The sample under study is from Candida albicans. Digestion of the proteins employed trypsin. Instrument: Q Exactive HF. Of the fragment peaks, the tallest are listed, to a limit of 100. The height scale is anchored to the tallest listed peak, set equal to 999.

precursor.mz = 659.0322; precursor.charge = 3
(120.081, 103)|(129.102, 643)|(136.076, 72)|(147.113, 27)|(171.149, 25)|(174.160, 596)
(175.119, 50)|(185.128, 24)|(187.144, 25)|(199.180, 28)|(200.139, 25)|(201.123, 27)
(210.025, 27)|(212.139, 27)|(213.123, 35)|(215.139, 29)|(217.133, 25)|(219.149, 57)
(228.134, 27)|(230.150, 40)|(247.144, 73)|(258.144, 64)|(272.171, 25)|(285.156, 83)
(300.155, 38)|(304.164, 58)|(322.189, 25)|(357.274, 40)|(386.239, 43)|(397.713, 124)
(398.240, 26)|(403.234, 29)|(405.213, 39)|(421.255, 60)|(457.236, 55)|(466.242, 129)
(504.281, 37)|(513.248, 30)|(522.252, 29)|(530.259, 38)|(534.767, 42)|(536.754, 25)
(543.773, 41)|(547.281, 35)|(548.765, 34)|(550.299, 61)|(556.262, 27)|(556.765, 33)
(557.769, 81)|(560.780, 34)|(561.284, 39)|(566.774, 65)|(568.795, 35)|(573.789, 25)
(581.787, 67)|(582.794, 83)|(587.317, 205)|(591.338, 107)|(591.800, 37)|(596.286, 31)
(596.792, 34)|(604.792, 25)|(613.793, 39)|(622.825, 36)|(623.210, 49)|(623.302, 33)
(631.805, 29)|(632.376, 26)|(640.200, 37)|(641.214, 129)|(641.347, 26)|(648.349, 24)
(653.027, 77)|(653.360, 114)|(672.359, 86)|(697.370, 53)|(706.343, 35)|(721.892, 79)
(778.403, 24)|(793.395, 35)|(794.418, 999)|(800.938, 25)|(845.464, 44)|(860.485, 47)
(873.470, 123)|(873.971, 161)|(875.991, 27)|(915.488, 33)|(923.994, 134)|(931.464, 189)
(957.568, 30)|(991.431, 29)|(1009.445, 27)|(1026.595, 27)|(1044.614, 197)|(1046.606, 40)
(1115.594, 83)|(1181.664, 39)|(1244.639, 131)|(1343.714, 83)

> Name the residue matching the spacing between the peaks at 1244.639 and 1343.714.
Observed 99.075, residue mass 99.068, matched to valine (V).

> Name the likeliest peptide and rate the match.
KTGVFVVEALHPFEVFR
Confidence: 99%
Next best: none

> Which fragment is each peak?
immonium F: 120.081
y1: 175.119
int(AL): 185.128
b2-H2O: 212.139
b2-NH3: 213.123
int(VF-CO): 219.149
b2: 230.150
int(VF): 247.144
int(TGV): 258.144
int(VEA): 300.155
int(GVF): 304.164
y2: 322.189
b4: 386.239
y6++: 397.713
int(GVFV): 403.234
int(TGVF): 405.213
y3: 421.255
y7-H2O++: 457.236
y7++: 466.242
y4: 550.299
b11++: 591.338
y10++: 622.825
b6: 632.376
parent-H2O+++: 653.027
parent-NH3+++: 653.360
y11++: 672.359
y5: 697.370
y12++: 721.892
y6: 794.418
b8: 860.485
y15++: 873.470
y15++ iso1: 873.971
y16-NH3++: 915.488
y16++: 923.994
b10-H2O: 1026.595
b10: 1044.614
y9: 1115.594
b11: 1181.664
y10: 1244.639
y11: 1343.714

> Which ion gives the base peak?
m/z: 794.418 | Ion: y6 | Description: the last 6 residues (PFEVFR), charge 1+